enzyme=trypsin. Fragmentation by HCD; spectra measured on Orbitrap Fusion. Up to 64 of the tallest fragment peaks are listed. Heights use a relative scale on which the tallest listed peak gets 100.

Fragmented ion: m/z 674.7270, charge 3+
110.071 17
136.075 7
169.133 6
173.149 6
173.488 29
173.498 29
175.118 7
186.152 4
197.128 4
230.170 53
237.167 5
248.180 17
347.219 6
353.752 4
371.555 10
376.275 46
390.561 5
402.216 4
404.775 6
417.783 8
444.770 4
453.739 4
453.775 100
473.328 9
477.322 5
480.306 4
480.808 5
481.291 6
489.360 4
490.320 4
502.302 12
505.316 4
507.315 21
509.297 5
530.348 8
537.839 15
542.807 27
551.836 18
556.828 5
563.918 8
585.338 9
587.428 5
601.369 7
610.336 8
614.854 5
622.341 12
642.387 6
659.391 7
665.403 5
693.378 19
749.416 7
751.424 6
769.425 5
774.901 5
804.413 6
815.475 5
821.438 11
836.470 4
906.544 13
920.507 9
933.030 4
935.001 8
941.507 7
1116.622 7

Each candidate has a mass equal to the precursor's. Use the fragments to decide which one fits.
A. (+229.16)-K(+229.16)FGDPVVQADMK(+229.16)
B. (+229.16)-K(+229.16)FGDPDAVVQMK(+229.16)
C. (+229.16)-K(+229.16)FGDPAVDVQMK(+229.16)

Selected: A, (+229.16)-K(+229.16)FGDPVVQADMK(+229.16).

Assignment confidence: 0.99
Peak labels: {"169.133": "PV-CO internal", "197.128": "PV internal", "230.170": "whole tag", "376.275": "y1", "402.216": "y5-H2O(2+)", "444.770": "b4-H2O(2+)", "453.775": "b4(2+)", "502.302": "b5(2+)", "507.315": "y2", "551.836": "b6(2+)", "587.428": "b1", "601.369": "b7(2+)", "622.341": "y3", "665.403": "b8(2+)", "693.378": "y4", "804.413": "y5-NH3", "821.438": "y5", "906.544": "b4", "920.507": "y6", "1116.622": "y8"}